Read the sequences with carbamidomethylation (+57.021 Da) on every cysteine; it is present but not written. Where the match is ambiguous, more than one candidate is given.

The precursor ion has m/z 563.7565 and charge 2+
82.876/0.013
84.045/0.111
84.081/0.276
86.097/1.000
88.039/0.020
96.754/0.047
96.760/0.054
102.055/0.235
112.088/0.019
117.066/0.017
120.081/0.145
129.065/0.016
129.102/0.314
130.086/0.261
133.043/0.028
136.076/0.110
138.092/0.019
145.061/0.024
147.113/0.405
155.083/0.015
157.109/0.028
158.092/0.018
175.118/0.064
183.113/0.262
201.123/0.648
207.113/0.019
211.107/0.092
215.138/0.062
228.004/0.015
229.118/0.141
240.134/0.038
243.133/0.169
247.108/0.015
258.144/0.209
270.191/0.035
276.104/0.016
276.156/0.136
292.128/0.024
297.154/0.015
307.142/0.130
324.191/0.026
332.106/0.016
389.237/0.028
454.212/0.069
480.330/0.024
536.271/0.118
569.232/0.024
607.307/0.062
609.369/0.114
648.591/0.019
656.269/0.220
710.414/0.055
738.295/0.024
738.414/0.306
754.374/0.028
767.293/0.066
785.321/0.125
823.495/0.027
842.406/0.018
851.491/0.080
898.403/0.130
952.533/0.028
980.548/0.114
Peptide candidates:
#1 EVLESDFCK (0.99)
Mods: only the fixed ones
Calculated monoisotopic mass: 1125.5012 Da
Explained intensity: 65%
Bond coverage: 6 of 8
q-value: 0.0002
From protein: Protein lin-7 homolog B (TRIADDRAFT_61629, B3SBI5)
Location: 32-40
Neutral mass: 1125.498 Da
Residues whose order the peaks leave open: E1-V2, L3-E4
Peak assignments: y1+ 147.113; y2+ 307.142; y3+ 454.212; y4+ 569.232; y5+ 656.269; y7+ 898.403; b2+ 229.118; y1-H2O+ 129.102; y1-NH3+ 130.086; b2-H2O+ 211.107; b3-H2O+ 324.191; a1+ 102.055; a2+ 201.123; int(LE-CO) 215.138; int(LE) 243.133; int(ESD) 332.106; imm. E-H2O 84.045; imm. K-NH3 84.081; imm. L/I 86.097; imm. D 88.039; imm. F 120.081; imm. C(cam) 133.043
Likely interfering peptide: RLPLEEIEK, charge 2, m/z 563.83; its peaks: b2+ 270.191; y2+ 276.156; y3+ 389.237; b4+ 480.330; b5+ 609.369; b6+ 738.414

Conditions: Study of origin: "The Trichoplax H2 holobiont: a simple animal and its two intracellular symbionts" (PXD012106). The sample was taken from Trichoplax sp. H2. Sample conditions: material: whole animals. The protease used was trypsin. The spectra come from Q Exactive, and fragmentation was by HCD.